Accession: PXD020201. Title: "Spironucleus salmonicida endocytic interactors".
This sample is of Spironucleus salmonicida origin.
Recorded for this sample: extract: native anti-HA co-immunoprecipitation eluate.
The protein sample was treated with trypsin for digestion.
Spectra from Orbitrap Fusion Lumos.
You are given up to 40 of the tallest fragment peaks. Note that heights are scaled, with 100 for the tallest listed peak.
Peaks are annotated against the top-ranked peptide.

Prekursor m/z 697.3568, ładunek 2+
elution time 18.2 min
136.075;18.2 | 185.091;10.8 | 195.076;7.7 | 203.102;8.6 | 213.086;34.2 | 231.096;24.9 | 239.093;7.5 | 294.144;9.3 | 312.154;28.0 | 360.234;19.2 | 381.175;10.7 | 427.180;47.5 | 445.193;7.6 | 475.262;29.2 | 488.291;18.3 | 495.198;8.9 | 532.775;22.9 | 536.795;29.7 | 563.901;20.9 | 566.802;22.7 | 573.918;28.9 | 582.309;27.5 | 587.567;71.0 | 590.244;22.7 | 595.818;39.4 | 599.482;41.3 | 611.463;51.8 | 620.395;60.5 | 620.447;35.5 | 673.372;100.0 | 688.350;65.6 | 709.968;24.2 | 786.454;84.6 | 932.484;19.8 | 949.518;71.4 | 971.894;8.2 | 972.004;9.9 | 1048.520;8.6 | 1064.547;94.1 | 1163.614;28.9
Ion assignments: y_3 at 360.23, y_4 at 488.29, y_6 at 673.37, y_7 at 786.45, y_8 at 949.52, y_8++ at 475.26, y_9 at 1064.55, y_9++ at 532.78, y_10 at 1163.61, y_10++ at 582.31, b_2 at 231.10, b_4 at 445.19, y_8-NH3 at 932.48, b_2-H2O at 213.09, b_3-H2O at 312.15, b_4-H2O at 427.18, b_5-H2O at 590.24, a_2 at 203.10, p-H2O++ at 688.35, Imm-Y at 136.08
Suggested sequence: ETVDYLNAQGRK, 0.99
Mods: none; Intensity explained: 60%; Cleavages seen: 7 of 11; Protein match: Pyruvate-flavodoxin oxidoreductase 3 (SS50377_15961, K7REL0); Protein positions: 281-292; Protein's organism: Spironucleus salmonicida; Order taken from the database: E1-T2, N7-A8, G10-K12